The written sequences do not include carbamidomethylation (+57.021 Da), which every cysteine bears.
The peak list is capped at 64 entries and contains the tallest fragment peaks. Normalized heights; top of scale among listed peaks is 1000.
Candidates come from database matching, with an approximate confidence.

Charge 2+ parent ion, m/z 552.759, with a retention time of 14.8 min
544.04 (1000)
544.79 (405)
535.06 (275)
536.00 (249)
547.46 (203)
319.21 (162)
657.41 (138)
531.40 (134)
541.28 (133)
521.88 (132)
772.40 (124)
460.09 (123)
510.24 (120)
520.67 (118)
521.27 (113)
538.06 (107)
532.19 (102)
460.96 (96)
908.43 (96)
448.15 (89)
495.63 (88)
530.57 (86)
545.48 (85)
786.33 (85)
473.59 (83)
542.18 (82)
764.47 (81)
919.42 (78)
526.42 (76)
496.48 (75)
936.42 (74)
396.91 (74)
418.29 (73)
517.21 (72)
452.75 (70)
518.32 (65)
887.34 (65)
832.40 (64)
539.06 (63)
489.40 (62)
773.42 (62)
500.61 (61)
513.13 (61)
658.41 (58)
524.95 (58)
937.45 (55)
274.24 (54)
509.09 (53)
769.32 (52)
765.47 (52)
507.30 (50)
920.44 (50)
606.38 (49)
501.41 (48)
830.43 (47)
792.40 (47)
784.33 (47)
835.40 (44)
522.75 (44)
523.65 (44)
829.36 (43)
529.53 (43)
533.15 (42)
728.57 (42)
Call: NAM[Oxidation]DPAAVGSR
Chance of being right: 99%
Competing matches: none close
Calculated mass: 1103.5030 Da
Matched intensity: 32%
Backbone bonds with an ion: 6 of 10
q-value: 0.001
Stretches of unproven order: N1-A2, P5-A6, G9-R11
Annotation: 319.21 (y(3)) | 418.29 (y(4)) | 448.15 (b(4)) | 489.40 (y(5)) | 517.21 (a(5)) | 544.04 (p-H2O++) | 657.41 (y(7)) | 658.41 (y(7) isotope) | 769.32 (b(8)-NH3) | 772.40 (y(8)) | 773.42 (y(8) isotope) | 786.33 (b(8)) | 919.42 (y(9)) | 920.44 (y(9) isotope)

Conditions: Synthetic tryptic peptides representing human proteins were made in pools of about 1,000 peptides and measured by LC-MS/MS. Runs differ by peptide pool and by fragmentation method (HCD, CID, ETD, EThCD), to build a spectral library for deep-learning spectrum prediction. Recorded for this sample: run type: standard; material: synthetic tryptic peptide pool. Measured on Orbitrap Fusion ETD (CID). Fragment masses are of low resolution, good to about 0.5 m/z. Sample: chemically synthesised peptides.